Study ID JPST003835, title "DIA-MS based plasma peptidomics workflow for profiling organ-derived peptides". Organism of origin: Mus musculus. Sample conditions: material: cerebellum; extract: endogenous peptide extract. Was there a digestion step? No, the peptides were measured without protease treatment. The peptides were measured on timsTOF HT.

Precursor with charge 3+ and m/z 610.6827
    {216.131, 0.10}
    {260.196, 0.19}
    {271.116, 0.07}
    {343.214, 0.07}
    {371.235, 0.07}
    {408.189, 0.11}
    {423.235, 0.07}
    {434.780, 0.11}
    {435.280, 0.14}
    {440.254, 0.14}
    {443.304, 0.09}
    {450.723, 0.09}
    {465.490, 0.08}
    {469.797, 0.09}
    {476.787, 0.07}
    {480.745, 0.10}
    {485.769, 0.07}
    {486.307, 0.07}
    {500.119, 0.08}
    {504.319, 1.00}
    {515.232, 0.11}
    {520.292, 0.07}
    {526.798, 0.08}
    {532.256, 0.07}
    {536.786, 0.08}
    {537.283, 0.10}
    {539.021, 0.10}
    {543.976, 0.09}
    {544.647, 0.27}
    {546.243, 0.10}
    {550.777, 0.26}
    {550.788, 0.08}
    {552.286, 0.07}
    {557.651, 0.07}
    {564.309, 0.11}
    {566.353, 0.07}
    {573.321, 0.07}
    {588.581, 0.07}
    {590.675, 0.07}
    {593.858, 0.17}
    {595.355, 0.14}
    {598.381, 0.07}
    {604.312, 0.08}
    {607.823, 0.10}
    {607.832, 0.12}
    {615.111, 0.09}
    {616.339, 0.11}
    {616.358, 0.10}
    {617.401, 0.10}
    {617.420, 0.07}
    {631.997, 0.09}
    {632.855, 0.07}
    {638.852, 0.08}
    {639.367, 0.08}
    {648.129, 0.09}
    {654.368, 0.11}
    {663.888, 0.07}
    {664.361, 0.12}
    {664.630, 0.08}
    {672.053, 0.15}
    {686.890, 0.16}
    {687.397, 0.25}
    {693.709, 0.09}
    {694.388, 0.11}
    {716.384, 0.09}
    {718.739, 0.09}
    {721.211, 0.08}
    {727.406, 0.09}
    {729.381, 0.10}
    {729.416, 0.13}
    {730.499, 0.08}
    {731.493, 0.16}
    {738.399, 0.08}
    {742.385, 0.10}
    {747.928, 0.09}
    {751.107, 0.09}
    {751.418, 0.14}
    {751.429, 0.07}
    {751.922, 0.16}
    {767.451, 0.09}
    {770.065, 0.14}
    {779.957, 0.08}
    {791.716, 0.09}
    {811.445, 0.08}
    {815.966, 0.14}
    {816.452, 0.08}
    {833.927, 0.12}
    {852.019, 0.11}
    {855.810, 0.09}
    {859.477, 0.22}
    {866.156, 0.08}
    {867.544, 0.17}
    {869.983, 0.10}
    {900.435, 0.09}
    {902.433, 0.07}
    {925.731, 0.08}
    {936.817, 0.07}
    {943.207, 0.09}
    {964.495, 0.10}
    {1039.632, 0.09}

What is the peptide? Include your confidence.
- ISKEWFTAHIIPFLK, secure

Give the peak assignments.
y2: 260.196
internal TAHI: 423.235
b4-H2O: 440.254
y8++: 469.797
y4-H2O: 486.307
y4: 504.319
y13+++: 543.976
b9++: 550.777
y10++: 593.858
y5: 617.401
y11++: 686.890
y11++ isotope: 687.397
y6: 730.499
y12++: 751.418
y12++ isotope: 751.922
y7: 867.544
y9: 1039.632